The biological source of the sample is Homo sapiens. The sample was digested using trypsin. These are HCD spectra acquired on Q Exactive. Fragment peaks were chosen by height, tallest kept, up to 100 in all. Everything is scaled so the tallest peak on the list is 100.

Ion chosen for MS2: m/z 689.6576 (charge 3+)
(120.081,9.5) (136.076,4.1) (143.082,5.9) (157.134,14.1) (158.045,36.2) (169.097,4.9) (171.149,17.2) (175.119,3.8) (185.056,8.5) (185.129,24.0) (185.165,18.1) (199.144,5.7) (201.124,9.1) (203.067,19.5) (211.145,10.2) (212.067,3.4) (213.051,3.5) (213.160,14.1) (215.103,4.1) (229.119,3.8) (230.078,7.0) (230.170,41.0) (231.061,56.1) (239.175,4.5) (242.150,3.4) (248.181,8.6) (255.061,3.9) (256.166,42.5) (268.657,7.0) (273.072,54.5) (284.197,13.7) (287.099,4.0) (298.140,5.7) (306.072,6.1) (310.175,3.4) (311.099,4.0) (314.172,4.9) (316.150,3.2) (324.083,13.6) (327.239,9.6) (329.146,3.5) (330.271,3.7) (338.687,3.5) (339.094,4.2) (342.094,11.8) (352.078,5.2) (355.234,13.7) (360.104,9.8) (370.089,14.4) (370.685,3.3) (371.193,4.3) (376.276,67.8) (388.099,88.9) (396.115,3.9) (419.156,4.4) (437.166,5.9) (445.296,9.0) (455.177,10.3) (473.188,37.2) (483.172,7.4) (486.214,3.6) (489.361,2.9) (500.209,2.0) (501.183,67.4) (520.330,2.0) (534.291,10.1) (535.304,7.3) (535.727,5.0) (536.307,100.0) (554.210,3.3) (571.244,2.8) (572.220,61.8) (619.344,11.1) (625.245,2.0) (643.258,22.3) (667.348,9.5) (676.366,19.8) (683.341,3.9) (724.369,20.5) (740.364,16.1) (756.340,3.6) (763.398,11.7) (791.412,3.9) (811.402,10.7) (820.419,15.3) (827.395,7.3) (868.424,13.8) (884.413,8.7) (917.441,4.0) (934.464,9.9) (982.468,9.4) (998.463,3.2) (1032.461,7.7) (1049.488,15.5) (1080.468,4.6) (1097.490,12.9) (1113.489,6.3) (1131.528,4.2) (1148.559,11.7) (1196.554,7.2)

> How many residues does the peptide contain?
The peptide has 17 residues.

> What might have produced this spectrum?
[Acetyl]-DDDIAALVVDNGSGM[Oxidation]C[Carbamidomethyl]K[TMT6plex] (almost certain)

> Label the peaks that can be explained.
143.082: internal AA
157.134: internal IA-CO
158.045: b1+
171.149: internal VV-CO
185.129: internal IA
185.165: internal LV-CO
199.144: internal VV
201.124: internal DI-CO
203.067: internal DD-CO
213.160: internal LV
215.103: internal VD
229.119: internal DI
230.078: internal DN
230.170: intact tag
231.061: internal DD
255.061: b2-H2O+
256.166: internal IAA
268.657: y2++
273.072: b2+
284.197: internal ALV
287.099: internal DNG
314.172: internal VVD
329.146: internal VDN
338.687: y4-CH4SO++
355.234: internal AALV
360.104: a3+
370.089: b3-H2O+
370.685: y4++
371.193: internal DIAA
376.276: y1+
388.099: b3+
473.188: a4+
483.172: b4-H2O+
501.183: b4+
536.307: y2+
554.210: b5-H2O+
572.220: b5+
619.344: y3-CH4SO+
625.245: b6-H2O+
643.258: b6+
676.366: y4-CH4SO+
683.341: y3+
740.364: y4+
756.340: b7+
763.398: y5-CH4SO+
820.419: y6-CH4SO+
827.395: y5+
884.413: y6+
934.464: y7-CH4SO+
998.463: y7+
1049.488: y8-CH4SO+
1113.489: y8+
1148.559: y9-CH4SO+

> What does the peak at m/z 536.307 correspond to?
m/z 536.307 is assigned as y2+, that is, the last 2 residues (CK), charge 1+.